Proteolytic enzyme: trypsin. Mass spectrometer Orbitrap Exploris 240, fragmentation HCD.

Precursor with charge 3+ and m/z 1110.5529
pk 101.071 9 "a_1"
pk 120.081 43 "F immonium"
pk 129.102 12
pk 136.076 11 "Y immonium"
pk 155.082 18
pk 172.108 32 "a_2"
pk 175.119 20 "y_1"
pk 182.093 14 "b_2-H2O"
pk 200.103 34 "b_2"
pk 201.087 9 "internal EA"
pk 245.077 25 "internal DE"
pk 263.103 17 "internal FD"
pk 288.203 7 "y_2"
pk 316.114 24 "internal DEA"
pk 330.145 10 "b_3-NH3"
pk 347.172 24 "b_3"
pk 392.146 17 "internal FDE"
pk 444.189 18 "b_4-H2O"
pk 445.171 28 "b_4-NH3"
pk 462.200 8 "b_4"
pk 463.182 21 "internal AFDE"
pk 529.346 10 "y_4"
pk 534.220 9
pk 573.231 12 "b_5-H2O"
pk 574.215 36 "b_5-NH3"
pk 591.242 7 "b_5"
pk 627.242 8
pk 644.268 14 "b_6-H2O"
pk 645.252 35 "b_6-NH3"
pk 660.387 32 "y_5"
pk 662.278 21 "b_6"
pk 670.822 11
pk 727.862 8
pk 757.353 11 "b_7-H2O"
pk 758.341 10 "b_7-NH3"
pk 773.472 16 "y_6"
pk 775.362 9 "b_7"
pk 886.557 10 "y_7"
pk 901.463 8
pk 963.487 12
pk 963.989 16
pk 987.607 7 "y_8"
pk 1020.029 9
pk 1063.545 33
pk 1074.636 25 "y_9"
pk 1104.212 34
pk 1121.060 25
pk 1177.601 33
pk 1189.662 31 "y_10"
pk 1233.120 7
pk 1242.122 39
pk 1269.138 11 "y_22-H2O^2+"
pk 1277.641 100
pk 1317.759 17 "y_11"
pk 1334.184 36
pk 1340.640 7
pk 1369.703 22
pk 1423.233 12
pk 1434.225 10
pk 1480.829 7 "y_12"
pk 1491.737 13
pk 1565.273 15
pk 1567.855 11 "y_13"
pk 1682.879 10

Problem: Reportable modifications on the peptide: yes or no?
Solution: No reportable modification.

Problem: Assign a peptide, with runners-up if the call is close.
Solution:
1. QAFDEAIAELDTLSEESYKDSTLIMQLLR: near certain

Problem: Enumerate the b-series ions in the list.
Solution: b2, b3, b4, b5, b6 and b7.

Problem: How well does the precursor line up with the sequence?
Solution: Error in ppm: -0.5 (calculated m/z 1110.5534).

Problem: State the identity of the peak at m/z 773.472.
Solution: The signal at m/z 773.472 corresponds to y_6, namely the last 6 residues (IMQLLR), charge 1+.

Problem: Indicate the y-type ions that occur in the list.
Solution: y1, y2, y4, y5, y6, y7, y8, y9, y10, y11, y12 and y13.